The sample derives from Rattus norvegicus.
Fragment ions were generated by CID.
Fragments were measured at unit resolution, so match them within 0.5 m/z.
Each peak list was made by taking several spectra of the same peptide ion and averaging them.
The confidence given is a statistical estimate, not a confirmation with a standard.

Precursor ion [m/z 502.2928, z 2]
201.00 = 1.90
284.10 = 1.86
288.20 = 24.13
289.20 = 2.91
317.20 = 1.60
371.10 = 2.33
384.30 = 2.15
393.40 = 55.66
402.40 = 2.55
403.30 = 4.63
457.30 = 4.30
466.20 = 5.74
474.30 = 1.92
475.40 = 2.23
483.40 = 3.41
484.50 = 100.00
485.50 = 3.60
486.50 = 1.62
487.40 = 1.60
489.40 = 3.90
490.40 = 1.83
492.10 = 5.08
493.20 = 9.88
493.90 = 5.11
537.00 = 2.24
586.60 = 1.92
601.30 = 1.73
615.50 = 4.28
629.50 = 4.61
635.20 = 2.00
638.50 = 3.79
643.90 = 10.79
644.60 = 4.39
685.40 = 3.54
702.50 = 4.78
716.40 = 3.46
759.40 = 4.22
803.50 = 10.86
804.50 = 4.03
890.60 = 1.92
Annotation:
| m/z | ion |
|---|---|
| 288.20 | y2+ |
| 403.30 | y3+ |
| 615.50 | y5+ |
| 702.50 | y6+ |
| 803.50 | y7+ |
| 402.40 | y7++ |
| 716.40 | b7+ |
| 685.40 | y6-NH3+ |
| 393.40 | y7-H2O++ |
| 493.20 | p-H2O++ |
| 804.50 | y7+ isotope |
Best candidate: ISTSIVDLR
Confidence in the match: 99%
Matched intensity: 40%
Backbone bonds with an ion: 5 of 8
Order taken from the database: I1-S2, I5-V6, L8-R9